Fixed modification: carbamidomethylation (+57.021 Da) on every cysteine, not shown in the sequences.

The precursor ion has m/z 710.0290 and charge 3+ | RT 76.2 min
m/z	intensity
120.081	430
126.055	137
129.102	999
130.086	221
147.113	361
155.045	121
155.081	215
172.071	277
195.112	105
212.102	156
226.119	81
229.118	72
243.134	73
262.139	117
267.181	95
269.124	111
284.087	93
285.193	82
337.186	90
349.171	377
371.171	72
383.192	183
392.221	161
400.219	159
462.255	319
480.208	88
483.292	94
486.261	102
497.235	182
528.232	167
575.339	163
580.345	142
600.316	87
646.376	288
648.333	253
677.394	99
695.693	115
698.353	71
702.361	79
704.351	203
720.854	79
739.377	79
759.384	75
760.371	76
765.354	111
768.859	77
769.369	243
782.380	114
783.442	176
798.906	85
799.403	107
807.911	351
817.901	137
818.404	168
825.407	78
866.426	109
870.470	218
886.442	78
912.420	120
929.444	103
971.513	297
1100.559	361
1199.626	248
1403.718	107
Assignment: (carb)-KLDNPNGFVETSHAIISDK
Match confidence: 0.90
Formula: C92H146N26O32
Mass error: +2.6 ppm
Cleavages seen: 17 of 18
Protein's organism: Trichoplusia ni
Residues whose order the peaks leave open: K1-L2
Identified fragments:
120.081	430	immonium F
126.055	137	none
129.102	999	y1-H2O
130.086	221	y1-NH3
147.113	361	y1
155.045	121	none
155.081	215	none
172.071	277	NG internal
195.112	105	none
212.102	156	NP internal
226.119	81	none
229.118	72	LD internal
243.134	73	none
262.139	117	y2
267.181	95	b2-H2O
269.124	111	PNG internal
284.087	93	none
285.193	82	b2
337.186	90	none
349.171	377	y3
371.171	72	none
383.192	183	b3-NH3
392.221	161	y7++
400.219	159	b3
462.255	319	y4
480.208	88	none
483.292	94	none
486.261	102	y9++
497.235	182	b4-NH3
528.232	167	none
575.339	163	y5
580.345	142	none
600.316	87	y11++
646.376	288	y6
648.333	253	none
677.394	99	none
695.693	115	none
698.353	71	none
702.361	79	y13++
704.351	203	parent-NH3+++
720.854	79	none
739.377	79	none
759.384	75	y14++
760.371	76	none
765.354	111	b7-NH3
768.859	77	b14-NH3++
769.369	243	none
782.380	114	b7
783.442	176	y7
798.906	85	y15-H2O++
799.403	107	y15-NH3++
807.911	351	y15++
817.901	137	none
818.404	168	none
825.407	78	b15-NH3++
866.426	109	none
870.470	218	y8
886.442	78	none
912.420	120	b8-NH3
929.444	103	b8
971.513	297	y9
1100.559	361	y10
1199.626	248	y11
1403.718	107	y13

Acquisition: The sample was prepared from Trichoplusia ni. Sample conditions: strain: High Five cells; material: purified recombinant human UBR4/KCMF1/CALM1 complex with copurified insect proteins; extract: HisTrap affinity and size-exclusion purification. Digested with trypsin. Mass spectrometer Orbitrap Exploris 480, fragmentation HCD.